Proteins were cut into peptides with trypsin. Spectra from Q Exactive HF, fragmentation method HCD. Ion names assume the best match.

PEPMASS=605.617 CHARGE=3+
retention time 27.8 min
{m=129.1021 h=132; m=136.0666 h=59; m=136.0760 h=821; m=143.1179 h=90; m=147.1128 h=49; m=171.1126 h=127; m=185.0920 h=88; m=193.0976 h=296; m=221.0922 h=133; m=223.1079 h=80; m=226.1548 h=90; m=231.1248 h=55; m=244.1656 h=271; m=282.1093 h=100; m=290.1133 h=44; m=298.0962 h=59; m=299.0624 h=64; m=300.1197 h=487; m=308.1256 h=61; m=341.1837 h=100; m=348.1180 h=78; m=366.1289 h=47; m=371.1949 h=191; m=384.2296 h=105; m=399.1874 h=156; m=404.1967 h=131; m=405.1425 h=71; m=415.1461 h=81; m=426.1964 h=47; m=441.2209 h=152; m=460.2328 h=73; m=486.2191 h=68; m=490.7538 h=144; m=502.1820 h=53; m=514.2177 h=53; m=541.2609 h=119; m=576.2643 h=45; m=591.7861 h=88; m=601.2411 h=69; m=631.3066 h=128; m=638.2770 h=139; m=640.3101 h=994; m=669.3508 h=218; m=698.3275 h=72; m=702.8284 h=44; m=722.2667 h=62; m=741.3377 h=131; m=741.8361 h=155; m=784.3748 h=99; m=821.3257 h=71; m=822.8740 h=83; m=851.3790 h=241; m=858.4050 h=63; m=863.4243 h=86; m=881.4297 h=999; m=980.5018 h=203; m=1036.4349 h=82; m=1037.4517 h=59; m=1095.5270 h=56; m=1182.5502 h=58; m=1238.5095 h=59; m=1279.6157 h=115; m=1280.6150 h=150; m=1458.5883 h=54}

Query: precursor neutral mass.
Multiplying (m/z − 1.00728) by 3 gives a neutral mass of 1813.829 Da.

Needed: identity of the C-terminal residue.
K = lysine.

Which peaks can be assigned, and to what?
[(881.4297, "y7"), (640.3101, "y11 2+"), (136.0760, "imm. Y"), (300.1197, "internal-SDP"), (193.0976, "internal-GY-CO"), (244.1656, "y2"), (851.3790, "y15 2+"), (669.3508, "y5"), (980.5018, "y8"), (399.1874, "internal-PSDV"), (741.8361, "y13 2+ isotope"), (441.2209, "y7 2+"), (1280.6150, "y11 isotope"), (490.7538, "y8 2+"), (638.2770, "internal-PDKHC[+57.0215]"), (221.0922, "internal-GY"), (129.1021, "y1-H2O"), (404.1967, "y3"), (741.3377, "y13 2+"), (631.3066, "y11-H2O 2+"), (171.1126, "b2"), (541.2609, "y4"), (1279.6157, "y11"), (282.1093, "internal-SDP-H2O"), (341.1837, "internal-PDK"), (784.3748, "y6"), (143.1179, "a2"), (226.1548, "y2-H2O"), (591.7861, "y10 2+"), (185.0920, "internal-PS"), (863.4243, "y7-H2O"), (822.8740, "y14 2+"), (415.1461, "internal-DPSD"), (348.1180, "internal-YSD-H2O"), (308.1256, "internal-GYS"), (298.0962, "internal-HC[+57.0215]"), (1182.5502, "y10"), (1095.5270, "y9"), (147.1128, "y1"), (366.1289, "internal-YSD"), (290.1133, "internal-GYS-H2O")]

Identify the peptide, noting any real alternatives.
IGYSDPSDVPDKHC[+57.0215]PK
Reliability: 99%
Other contenders: none close